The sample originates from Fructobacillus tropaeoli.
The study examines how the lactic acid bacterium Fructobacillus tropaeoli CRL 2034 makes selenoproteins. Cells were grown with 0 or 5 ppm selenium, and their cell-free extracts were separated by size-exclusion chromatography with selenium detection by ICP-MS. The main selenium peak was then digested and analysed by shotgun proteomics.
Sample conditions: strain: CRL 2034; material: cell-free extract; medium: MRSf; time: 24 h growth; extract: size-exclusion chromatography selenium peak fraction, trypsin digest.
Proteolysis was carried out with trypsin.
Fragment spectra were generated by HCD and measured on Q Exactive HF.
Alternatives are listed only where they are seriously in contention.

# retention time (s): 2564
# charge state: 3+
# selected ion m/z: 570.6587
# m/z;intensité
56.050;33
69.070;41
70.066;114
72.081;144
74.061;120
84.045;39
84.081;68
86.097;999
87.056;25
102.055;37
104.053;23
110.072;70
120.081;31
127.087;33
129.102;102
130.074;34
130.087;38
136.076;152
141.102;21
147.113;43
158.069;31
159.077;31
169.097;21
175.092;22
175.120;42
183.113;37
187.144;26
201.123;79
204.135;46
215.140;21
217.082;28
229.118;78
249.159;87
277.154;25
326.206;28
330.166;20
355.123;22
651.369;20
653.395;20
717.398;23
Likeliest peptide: IDLTLHTAKPGM[Oxidation]VIGK 90%
Formula: C76H132N20O22S | Monoisotopic mass: 1708.9546 Da | Matched intensity: 71% | Backbone bonds with an ion: 4 of 15 | Source protein: Small ribosomal subunit protein uS3 (rpsC, A0A3F3H220) | Residues: 65-80 | Organism: Fructobacillus tropaeoli | Order taken from the database: I1-D2, L3-K9, P10-I14
Interpreted peaks:
86.097: immonium L/I
72.081: immonium V
74.061: y1^2
70.066: immonium P
129.102: y1-H2O
201.123: a2
229.118: b2
110.072: immonium H
84.081: immonium K-NH3
204.135: y2
147.113: y1
130.087: y1-NH3
187.144: internal-LT-CO
104.053: immonium M
717.398: y7
215.140: internal-LT
653.395: y7-CH4SO
330.166: internal-DLT